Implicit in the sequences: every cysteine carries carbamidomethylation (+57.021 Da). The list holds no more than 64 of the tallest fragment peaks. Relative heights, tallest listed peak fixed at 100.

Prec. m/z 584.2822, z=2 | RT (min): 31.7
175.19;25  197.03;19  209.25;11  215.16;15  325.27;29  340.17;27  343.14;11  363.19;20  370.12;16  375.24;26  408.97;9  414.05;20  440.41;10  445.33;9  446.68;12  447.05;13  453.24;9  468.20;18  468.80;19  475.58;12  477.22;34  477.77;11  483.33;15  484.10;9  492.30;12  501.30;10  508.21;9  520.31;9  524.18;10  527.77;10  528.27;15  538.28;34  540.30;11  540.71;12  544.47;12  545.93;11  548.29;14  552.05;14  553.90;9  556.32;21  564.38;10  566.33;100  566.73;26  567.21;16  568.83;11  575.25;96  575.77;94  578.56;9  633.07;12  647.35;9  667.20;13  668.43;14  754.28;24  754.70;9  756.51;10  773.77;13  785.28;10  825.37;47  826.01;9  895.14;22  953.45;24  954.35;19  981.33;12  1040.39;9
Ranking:
  LTQASEYAER [0.99]
Modifications: none
Molecular formula: C49H78N14O19
Matched intensity: 34%
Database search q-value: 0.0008
Assigned peaks: 175.19 y1, 375.24 y3, 538.28 y4, 667.20 y5, 754.28 y6, 825.37 y7, 953.45 y8, 477.22 y8^2, 527.77 y9^2, 215.16 b2, 343.14 b3, 501.30 b5, 520.31 y4-18, 483.33 b5-18, 325.27 b3-18 or y5-18^2, 575.25 parent-18^2

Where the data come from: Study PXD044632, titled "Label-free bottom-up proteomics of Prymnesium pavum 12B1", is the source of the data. The sample is from Prymnesium parvum. Digestion protease: trypsin. Acquisition details: instrument Orbitrap Fusion, fragmentation CID. Fragment masses are of low resolution, good to about 0.5 m/z.